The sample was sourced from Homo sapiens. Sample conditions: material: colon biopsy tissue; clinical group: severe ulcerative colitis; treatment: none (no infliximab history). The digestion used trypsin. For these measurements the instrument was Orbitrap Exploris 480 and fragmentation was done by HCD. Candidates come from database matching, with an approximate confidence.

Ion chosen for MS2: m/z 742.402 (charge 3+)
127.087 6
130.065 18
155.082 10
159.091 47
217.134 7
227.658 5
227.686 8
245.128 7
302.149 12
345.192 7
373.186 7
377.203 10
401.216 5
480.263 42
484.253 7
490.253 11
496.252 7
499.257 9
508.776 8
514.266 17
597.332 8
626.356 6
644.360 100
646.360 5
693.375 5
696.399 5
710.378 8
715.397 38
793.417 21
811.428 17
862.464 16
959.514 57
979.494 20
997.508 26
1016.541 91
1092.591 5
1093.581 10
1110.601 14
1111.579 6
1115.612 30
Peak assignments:
mz,ion
377.203,y3 +TEK
644.360,y6 +PGI
715.397,y7 +A
862.464,y8 +F
959.514,y9 +P
480.263,y9++
1016.541,y10 +G
508.776,y10++
1115.612,y11 +V
514.266,b5
710.378,b7 +PV
811.428,b8 +T
997.508,b9 +W
1110.601,b10 +L
626.356,y6-H2O
496.252,b5-H2O
793.417,b8-H2O
979.494,b9-H2O
1092.591,b10-H2O
127.087,internal-GP-CO
155.082,internal-GP
217.134,internal-PF-CO
245.128,internal-PF
302.149,internal-GPF
373.186,internal-GPFA
401.216,internal-TWL
484.253,internal-PVTW
159.091,imm W
Possible peptides:
1) VAQNTPVTWLVGPFAPGITEK - 99%
Calculated monoisotopic mass: 2224.1892 Da; Share of listed intensity explained: 87%; Cleavages seen: 11 of 20; Measured neutral mass: 2224.184 Da; Specificity: one end was not made by the enzyme